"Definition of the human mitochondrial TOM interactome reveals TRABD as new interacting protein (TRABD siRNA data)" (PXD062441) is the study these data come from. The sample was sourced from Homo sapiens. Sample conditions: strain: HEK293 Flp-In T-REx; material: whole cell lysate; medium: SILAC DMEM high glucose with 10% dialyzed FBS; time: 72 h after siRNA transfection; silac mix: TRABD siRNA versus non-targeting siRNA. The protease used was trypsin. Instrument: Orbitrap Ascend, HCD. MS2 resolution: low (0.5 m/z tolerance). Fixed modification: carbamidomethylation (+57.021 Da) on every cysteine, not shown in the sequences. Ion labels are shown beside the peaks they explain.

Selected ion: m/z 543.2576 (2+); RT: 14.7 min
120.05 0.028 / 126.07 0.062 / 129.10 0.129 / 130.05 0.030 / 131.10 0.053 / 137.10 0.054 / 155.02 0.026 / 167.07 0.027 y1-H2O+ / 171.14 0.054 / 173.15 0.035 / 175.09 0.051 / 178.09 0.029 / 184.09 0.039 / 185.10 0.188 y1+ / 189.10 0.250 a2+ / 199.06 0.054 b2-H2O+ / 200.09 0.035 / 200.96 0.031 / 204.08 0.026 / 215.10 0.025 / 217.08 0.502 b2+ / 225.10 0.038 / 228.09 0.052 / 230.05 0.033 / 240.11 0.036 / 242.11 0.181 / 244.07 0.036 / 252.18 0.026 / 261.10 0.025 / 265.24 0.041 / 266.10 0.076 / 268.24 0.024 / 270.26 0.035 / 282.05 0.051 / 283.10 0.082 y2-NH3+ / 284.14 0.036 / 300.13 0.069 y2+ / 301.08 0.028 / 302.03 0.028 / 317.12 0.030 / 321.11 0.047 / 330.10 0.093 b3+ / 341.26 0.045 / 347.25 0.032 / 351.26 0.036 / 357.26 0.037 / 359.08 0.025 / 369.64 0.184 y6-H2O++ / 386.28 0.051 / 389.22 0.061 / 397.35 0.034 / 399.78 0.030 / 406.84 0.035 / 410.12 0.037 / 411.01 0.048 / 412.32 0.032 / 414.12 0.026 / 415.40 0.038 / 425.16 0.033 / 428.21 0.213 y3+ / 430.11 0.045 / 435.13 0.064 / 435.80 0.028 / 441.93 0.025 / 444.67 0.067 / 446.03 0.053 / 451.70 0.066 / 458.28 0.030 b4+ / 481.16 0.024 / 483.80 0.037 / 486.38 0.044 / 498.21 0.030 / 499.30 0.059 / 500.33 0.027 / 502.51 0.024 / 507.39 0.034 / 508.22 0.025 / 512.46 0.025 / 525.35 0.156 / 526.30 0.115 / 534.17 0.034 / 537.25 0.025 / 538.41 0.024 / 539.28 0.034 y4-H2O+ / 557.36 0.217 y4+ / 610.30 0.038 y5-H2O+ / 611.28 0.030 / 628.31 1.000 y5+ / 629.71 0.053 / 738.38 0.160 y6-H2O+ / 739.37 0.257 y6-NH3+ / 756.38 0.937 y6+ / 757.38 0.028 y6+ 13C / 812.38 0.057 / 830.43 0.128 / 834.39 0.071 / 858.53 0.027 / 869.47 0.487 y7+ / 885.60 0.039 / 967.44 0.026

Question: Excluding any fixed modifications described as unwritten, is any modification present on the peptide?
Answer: Yes. Reportable: a heavy SILAC label on R9.

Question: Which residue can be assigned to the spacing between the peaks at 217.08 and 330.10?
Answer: The match is leucine or isoleucine (L/I): gap 113.02, residue mass 113.08.

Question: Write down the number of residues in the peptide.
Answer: 9 amino acid residues.

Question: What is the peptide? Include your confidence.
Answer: SEIQAEQDR[Label:13C(6)15N(4)], secure

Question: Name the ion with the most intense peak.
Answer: Identity of m/z 628.31: y5+ - the last 5 residues (AEQDR), charge 1+.

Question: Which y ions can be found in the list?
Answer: y1, y2, y3, y4, y5, y6 and y7.

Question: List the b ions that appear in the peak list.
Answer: b2, b3 and b4.